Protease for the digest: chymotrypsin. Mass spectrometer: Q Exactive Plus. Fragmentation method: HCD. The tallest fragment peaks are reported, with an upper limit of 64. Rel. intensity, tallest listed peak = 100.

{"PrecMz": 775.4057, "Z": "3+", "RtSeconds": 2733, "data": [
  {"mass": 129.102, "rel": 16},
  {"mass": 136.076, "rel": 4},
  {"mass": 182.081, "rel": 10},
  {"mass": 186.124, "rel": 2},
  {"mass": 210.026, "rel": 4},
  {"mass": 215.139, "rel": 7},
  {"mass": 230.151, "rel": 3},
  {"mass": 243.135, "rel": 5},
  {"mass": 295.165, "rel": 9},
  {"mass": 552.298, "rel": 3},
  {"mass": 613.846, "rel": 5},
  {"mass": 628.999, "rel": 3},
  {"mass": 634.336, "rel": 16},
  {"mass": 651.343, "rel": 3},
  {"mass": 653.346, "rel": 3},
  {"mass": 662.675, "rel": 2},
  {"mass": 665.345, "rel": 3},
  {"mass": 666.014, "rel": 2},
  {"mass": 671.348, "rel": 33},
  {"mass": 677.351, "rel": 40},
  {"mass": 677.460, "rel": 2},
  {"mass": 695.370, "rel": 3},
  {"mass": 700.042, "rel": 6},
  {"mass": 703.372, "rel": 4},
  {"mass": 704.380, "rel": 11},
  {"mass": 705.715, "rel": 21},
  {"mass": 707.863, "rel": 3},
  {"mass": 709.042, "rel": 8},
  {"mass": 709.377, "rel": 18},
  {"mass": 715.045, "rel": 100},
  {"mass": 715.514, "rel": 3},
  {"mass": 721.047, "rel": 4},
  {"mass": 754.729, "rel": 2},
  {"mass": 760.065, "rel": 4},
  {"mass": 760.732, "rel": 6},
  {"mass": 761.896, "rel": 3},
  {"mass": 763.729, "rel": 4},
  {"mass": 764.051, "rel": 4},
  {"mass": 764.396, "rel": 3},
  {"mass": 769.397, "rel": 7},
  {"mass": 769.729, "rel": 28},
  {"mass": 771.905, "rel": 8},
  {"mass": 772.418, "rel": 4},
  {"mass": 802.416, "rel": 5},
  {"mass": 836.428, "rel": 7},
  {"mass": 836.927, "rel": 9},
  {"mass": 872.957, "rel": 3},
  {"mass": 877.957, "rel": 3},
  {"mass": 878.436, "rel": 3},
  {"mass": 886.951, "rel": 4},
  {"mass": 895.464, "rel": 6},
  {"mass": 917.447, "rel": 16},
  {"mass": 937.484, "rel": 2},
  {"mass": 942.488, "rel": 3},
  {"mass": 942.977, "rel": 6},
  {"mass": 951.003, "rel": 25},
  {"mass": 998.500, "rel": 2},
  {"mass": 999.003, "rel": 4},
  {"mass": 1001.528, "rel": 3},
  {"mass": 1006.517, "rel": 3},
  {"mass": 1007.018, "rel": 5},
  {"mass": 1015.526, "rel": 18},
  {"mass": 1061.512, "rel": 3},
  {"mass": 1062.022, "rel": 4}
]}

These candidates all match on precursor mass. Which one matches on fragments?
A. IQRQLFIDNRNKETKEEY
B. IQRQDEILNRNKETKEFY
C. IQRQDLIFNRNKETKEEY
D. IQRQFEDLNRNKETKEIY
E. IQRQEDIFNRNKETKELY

D, IQRQFEDLNRNKETKEIY.

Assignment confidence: near certain
Assignments:
136.076 immonium Y
182.081 y1
295.165 y2
552.298 y4
653.346 y5
695.370 y11-H2O(2+)
704.380 y11(2+)
707.863 b11(2+)
761.896 y12(2+)
769.397 precursor-H2O(3+)
769.729 precursor-NH3(3+)
771.905 b12(2+)
802.416 b6
836.428 b13(2+)
836.927 b13(2+) isotope
877.957 b14-H2O(2+)
878.436 b14-NH3(2+)
886.951 b14(2+)
917.447 b7
942.488 b15-NH3(2+)
951.003 b15(2+)
1006.517 y8-H2O
1007.018 b16-NH3(2+)
1015.526 b16(2+)